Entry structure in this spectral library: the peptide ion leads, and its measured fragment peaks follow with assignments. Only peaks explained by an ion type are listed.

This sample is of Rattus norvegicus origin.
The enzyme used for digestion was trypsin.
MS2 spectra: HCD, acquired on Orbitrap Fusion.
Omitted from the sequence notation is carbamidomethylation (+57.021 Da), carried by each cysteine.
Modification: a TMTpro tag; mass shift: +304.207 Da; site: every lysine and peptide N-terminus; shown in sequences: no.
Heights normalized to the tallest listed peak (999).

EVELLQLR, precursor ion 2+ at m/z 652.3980
(158.092,219) <y1-NH3>
(175.119,999) <y1>
(271.176,221) <y2-NH3>
(288.203,202) <y2>
(305.214,355) <intact tag>
(342.202,127) <internal VEL>
(355.234,116) <internal LLQ>
(399.235,116) <y3-NH3>
(406.262,109) <a1>
(416.262,113) <y3>
(434.257,421) <b1>
(505.330,86) <a2>
(529.345,75) <y4>
(533.325,212) <b2>
(642.429,572) <y5>
(662.368,772) <b3>
(771.471,133) <y6>
(775.452,720) <b4>
(870.540,500) <y7>
(888.535,329) <b5>
(1016.593,127) <b6>
Confidence in the match: 99%

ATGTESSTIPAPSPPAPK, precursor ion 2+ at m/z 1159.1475
(141.102,26) <internal PA-CO>
(169.097,43) <internal PA>
(185.092,22) <internal PS>
(195.112,27) <internal PP>
(266.150,84) <internal PAP>
(305.214,111) <intact tag>
(348.256,51) <a1>
(353.182,55) <internal PAPS>
(376.251,157) <b1>
(450.235,45) <internal PAPSP>
(451.320,132) <y1>
(477.299,77) <b2>
(534.320,28) <b3>
(548.372,999) <y2>
(619.410,160) <y3>
(635.368,64) <b4>
(716.462,194) <y4>
(764.410,153) <b5>
(813.515,915) <y5>
(851.442,102) <b6>
(900.547,34) <y6>
(920.462,45) <b7-H2O>
(938.473,97) <b7>
(997.599,209) <y7>
(1011.525,51) <a8>
(1021.511,302) <b8-H2O>
(1039.522,380) <b8>
(1124.609,79) <a9>
(1134.594,234) <b9-H2O>
(1147.682,27) <y9-H2O>
(1152.605,260) <b9>
(1165.687,163) <y9>
(1320.696,34) <b11>
Confidence in the match: 99%

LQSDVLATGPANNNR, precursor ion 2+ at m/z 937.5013
(175.119,355) <y1>
(272.135,107) <y2-NH3>
(289.161,100) <y2>
(305.214,652) <intact tag>
(386.177,125) <y3-NH3>
(390.303,465) <a1>
(403.204,85) <y3>
(418.298,999) <b1>
(500.221,110) <y4-NH3>
(546.357,367) <b2>
(633.388,113) <b3>
(668.310,147) <y6-NH3>
(685.336,134) <y6>
(725.332,89) <y7-NH3>
(742.358,282) <y7>
(748.416,829) <b4>
(819.489,93) <a5>
(843.406,211) <y8>
(847.483,400) <b5>
(914.443,388) <y9>
(929.000,125) <precursor-NH3++>
(960.567,302) <b6>
(1027.527,153) <y10>
(1031.602,173) <b7>
(1126.595,485) <y11>
(1241.621,71) <y12>
(1328.655,115) <y13>
Confidence in the match: 99%

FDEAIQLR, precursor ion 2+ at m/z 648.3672
(158.092,181) <y1-NH3>
(175.119,787) <y1>
(214.155,49) <internal IQ-CO>
(242.150,132) <internal IQ>
(245.077,57) <internal DE>
(271.176,135) <y2-NH3>
(288.203,123) <y2>
(305.214,78) <intact tag>
(313.187,67) <internal AIQ>
(316.114,151) <internal DEA>
(399.235,110) <y3-NH3>
(416.261,103) <y3>
(424.288,68) <a1>
(429.197,26) <internal DEAI>
(442.230,41) <internal EAIQ>
(452.283,90) <b1>
(529.345,67) <y4>
(567.310,258) <b2>
(600.383,449) <y5>
(639.360,34) <precursor-H2O++>
(668.357,41) <a3>
(696.352,376) <b3>
(711.414,62) <y6-H2O>
(729.425,999) <y6>
(739.394,69) <a4>
(767.389,679) <b4>
(827.425,57) <y7-NH3>
(844.452,138) <y7>
(852.480,48) <a5>
(880.473,263) <b5>
(1008.532,115) <b6>
Confidence in the match: 99%

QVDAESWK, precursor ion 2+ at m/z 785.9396
(159.092,52) <imm. W>
(305.214,413) <intact tag>
(405.278,250) <a1>
(433.273,999) <b1>
(451.320,711) <y1>
(504.346,134) <a2>
(532.341,328) <b2>
(637.399,347) <y2>
(647.368,790) <b3>
(690.410,52) <a4>
(706.421,22) <y3-H2O>
(718.405,279) <b4>
(724.431,507) <y3>
(776.933,53) <precursor-H2O++>
(819.453,108) <a5>
(835.463,42) <y4-H2O>
(847.448,483) <b5>
(853.474,137) <y4>
(906.487,50) <a6>
(916.469,109) <b6-H2O>
(924.510,331) <y5>
(934.480,300) <b6>
(1039.537,151) <y6>
(1092.565,77) <a7>
(1102.548,74) <b7-H2O>
(1120.559,77) <b7>
(1138.604,115) <y7>
Confidence in the match: 99%